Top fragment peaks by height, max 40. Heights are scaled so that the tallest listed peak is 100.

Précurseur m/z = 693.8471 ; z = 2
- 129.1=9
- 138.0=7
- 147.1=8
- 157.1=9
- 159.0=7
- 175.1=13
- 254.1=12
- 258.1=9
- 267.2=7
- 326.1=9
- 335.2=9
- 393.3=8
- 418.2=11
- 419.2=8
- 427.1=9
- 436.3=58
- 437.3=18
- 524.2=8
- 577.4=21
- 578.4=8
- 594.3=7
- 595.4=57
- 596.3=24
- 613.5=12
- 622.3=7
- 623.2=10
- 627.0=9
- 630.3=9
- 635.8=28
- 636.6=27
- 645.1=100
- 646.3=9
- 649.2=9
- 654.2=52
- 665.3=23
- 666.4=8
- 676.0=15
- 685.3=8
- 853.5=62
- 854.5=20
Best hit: no peptide assigned
Precursor neutral mass: 1385.680 Da

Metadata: The sample was sourced from Mus musculus. Instrument | Orbitrap Fusion Lumos. Expect fragment mass errors of up to 0.5 m/z.